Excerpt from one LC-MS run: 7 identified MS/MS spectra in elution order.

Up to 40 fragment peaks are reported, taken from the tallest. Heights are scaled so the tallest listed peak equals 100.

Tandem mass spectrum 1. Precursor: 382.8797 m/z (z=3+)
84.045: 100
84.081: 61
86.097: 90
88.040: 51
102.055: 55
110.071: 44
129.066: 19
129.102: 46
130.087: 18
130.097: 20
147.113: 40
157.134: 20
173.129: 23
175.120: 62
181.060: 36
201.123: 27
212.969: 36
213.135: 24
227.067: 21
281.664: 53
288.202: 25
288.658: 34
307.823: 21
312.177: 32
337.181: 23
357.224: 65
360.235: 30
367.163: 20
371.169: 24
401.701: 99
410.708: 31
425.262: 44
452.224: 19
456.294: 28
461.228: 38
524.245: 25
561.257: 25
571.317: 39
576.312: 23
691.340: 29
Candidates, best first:
  RTVVDSEGRK 99%
Molecular formula: C46H83N17O17
Bonds covered: 5 of 9
Species: Bos taurus
Fragment assignments: 84.045 (Imm-E-H2O), 84.081 (Imm-K-NH3), 88.040 (Imm-D), 102.055 (Imm-E), 129.102 (y1-H2O), 130.087 (y1-NH3), 147.113 (y1), 288.658 (y5(2+)), 357.224 (b3), 360.235 (y3), 456.294 (b4), 571.317 (b5), 576.312 (y5), 691.340 (y6)

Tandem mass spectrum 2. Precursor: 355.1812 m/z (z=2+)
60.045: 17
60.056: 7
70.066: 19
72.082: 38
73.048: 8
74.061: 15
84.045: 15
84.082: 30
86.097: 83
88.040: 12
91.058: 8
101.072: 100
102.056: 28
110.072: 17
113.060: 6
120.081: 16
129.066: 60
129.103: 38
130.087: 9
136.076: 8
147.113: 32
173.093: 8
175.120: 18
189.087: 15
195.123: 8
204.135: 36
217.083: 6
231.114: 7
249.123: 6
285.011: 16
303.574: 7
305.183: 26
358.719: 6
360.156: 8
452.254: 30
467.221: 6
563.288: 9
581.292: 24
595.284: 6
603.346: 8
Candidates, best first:
  GAEFTGK 90%
Molecular formula: C31H48N8O11
Bonds covered: 5 of 6
Species: Bos taurus
Fragment assignments: 74.061 (Imm-T), 84.045 (Imm-E-H2O), 84.082 (Imm-K-NH3), 101.072 (a2), 102.056 (Imm-E), 120.081 (Imm-F), 129.066 (b2), 129.103 (y1-H2O), 130.087 (y1-NH3), 147.113 (y1), 204.135 (y2), 231.114 (internal FT-H2O), 249.123 (internal FT), 305.183 (y3), 452.254 (y4), 563.288 (y5-H2O), 581.292 (y5)

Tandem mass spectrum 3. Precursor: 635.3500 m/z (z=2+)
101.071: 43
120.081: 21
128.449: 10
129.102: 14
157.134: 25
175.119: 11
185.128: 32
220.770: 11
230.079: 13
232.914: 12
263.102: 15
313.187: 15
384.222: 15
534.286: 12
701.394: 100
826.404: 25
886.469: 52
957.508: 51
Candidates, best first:
  ALQAGQPGLTSAR 90%
Molecular formula: C53H92N18O18
Bonds covered: 5 of 12
Species: Bos taurus
Fragment assignments: 101.071 (Imm-Q), 157.134 (a2), 175.119 (y1), 185.128 (b2), 313.187 (b3), 384.222 (b4), 534.286 (y11-H2O(2+)), 701.394 (y7), 886.469 (y9), 957.508 (y10)

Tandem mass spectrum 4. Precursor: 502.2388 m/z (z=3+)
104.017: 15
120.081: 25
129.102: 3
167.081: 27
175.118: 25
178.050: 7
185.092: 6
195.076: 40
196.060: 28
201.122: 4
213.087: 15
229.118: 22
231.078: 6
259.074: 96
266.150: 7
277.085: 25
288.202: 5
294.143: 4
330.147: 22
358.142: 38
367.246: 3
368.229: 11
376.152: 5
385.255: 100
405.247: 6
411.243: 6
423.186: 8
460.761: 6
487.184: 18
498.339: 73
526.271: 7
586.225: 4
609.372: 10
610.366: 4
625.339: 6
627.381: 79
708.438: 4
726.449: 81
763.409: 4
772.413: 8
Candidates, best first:
  C(+71.04)PENAFFVDHVR 90%
Molecular formula: C67H97N19O19S
Bonds covered: 6 of 11
Species: Bos taurus
Fragment assignments: 120.081 (Imm-F), 175.118 (y1), 411.243 (y3), 526.271 (y4), 586.225 (b5), 625.339 (y5), 772.413 (y6)

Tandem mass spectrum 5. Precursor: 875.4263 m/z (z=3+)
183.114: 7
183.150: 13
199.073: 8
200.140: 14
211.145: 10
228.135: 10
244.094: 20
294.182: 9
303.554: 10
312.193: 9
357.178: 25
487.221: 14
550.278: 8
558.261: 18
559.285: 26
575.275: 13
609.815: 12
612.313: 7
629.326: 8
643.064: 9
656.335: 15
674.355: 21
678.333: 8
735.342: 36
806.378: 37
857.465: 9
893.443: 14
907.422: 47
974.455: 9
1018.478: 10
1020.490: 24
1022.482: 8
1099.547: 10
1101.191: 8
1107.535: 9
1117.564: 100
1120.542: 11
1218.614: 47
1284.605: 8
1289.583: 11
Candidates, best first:
  QDLFAVDTQMGTVTPLTAGGSGGSWK 90%
Molecular formula: C114H178N30O39S
Bonds covered: 10 of 25
Species: Bos taurus
Fragment assignments: 183.150 (internal PL-CO), 211.145 (internal PL), 244.094 (b2), 294.182 (internal TPL-H2O), 312.193 (internal TPL), 357.178 (b3), 487.221 (b4-NH3), 550.278 (y12-H2O(2+)), 558.261 (b5-NH3), 559.285 (y12(2+)), 575.275 (b5), 609.815 (y13(2+)), 656.335 (b6-H2O), 674.355 (b6), 735.342 (y8), 806.378 (y9), 907.422 (y10), 1018.478 (b9), 1099.547 (y12-H2O), 1117.564 (y12), 1218.614 (y13), 1289.583 (b12-H2O)

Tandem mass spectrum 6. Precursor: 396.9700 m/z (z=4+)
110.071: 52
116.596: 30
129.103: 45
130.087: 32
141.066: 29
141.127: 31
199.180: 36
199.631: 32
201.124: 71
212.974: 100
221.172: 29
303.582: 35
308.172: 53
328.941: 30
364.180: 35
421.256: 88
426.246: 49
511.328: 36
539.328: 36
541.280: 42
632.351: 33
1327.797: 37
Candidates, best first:
  HGLIPNLLGEGTHAR 90%
Molecular formula: C69H113N23O20
Bonds covered: 5 of 14
Species: Bos taurus
Fragment assignments: 110.071 (Imm-H), 308.172 (b3), 364.180 (y7(2+)), 421.256 (b4), 541.280 (y5), 632.351 (b6)

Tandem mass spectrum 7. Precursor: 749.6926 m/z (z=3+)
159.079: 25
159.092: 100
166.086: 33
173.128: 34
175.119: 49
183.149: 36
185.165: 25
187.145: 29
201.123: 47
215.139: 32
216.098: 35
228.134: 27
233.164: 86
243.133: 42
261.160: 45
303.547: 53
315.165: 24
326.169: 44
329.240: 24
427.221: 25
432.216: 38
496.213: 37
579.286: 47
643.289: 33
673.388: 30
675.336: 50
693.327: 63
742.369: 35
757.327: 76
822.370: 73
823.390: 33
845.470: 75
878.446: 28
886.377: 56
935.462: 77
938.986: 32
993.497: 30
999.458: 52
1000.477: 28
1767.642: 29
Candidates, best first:
  FLEGEVPLDTFLENFSSM(+15.99)R 90%
Molecular formula: C101H151N23O33S
Bonds covered: 7 of 18
Species: Bos taurus
Fragment assignments: 175.119 (y1), 233.164 (a2), 261.160 (b2), 326.169 (internal EVP), 427.221 (internal PLDT), 579.286 (y5-CH4SO), 643.289 (y5), 675.336 (b6), 757.327 (y6), 886.377 (y7), 935.462 (y8-CH4SO), 999.458 (y8)

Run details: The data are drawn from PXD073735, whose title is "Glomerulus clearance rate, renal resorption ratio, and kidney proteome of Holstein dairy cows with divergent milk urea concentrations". In terms of species, the sample is from Bos taurus. Sample details: strain: German Holstein; material: kidney cortex and medulla; medium: total mixed ration, 15% crude protein. Digestion of the proteins employed trypsin. The instrument used was Q Exactive HF.